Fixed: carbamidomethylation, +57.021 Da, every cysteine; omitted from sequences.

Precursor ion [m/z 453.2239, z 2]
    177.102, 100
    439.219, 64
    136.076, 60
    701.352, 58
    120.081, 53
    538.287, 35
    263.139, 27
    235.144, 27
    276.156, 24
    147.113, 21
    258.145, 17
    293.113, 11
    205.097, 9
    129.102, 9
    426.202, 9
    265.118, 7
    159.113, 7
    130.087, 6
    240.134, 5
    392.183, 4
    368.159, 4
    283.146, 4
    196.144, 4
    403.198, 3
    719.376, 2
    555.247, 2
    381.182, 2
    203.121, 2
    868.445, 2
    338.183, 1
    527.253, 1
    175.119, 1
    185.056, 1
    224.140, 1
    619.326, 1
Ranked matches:
1) GFYVYEK, strong, 95%
PTMs: none
Molecular formula: C45H60N8O12
Monoisotopic mass: 904.4331 Da
Precursor mass error: +0.2 ppm
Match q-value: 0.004
Measured neutral mass: 904.433 Da
Order not shown by the fragments: G1-F2
Assignments:
120.08  imm F
129.10  y1-H2O
130.09  y1-NH3
136.08  imm Y
147.11  y1
177.10  a2
205.10  b2
235.14  int. YV-CO
258.15  y2-H2O
263.14  int. YV
265.12  int. YE-CO
276.16  y2
293.11  int. YE
368.16  b3
392.18  int. VYE
426.20  int. YVY
439.22  y3
538.29  y4
555.25  int. YVYE
701.35  y5

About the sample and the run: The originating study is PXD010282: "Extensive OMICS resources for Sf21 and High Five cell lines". Species in the dataset: Spodoptera frugiperda and Trichoplusia ni. Sample details: strain: High Five; material: cells; extract: tryptic peptides, high pH reversed-phase prefractionated; method: MaxQuant Andromeda peak list, HCD FTMS. Peptides were generated by digestion with trypsin. Peaks come from MaxQuant's processed lists, in which most multiply charged fragments are given as 1+.